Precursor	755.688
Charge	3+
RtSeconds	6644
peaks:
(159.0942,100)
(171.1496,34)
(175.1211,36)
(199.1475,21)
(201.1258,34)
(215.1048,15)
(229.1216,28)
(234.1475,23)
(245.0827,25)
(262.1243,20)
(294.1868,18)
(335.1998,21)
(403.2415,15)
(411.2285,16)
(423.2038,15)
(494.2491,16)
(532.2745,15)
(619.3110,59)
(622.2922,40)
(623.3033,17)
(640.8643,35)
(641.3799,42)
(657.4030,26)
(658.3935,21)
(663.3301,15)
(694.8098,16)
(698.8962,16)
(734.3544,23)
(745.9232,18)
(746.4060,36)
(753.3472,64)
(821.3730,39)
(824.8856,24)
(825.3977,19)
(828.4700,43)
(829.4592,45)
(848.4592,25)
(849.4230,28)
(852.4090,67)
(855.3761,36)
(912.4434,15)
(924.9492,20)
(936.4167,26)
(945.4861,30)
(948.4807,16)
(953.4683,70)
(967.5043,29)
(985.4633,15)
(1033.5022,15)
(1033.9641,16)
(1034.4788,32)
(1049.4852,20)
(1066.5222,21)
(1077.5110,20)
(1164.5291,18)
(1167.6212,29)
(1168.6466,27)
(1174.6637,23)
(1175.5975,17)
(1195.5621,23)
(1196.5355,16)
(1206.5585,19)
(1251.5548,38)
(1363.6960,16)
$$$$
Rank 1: VVDELFSSHSDLDSDSELDR 90%
PTMs: none
Chemical formula: C94H145N25O40
Calculated monoisotopic mass: 2264.0081 Da
Explained intensity: 19%
Protein match: Nuclear pore complex protein Nup133 (NUP133, Q8WUM0)
Residues: 540-559
Organism: Homo sapiens
Cleavage: one end was not made by the enzyme
Residues the ladder does not order: D3-L5, F6-S8, S10-D11, L12-D13, S14-D15, E17-D19
Assigned peaks:
  171.1496 a2
  175.1211 y1
  199.1475 b2
  532.2745 y4
  619.3110 y5
  694.8098 y12²⁺
  821.3730 y7
  855.3761 y15²⁺
  1033.9641 y18²⁺
  1049.4852 y9
  1251.5548 y11

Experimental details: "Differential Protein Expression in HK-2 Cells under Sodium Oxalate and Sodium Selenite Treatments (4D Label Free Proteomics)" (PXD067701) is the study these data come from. This sample is of Homo sapiens origin. Experimental condition: strain: HK-2; material: cells; treatment: sodium oxalate. Peptides were produced with trypsin as the protease. Run on Q Exactive, fragmented with HCD.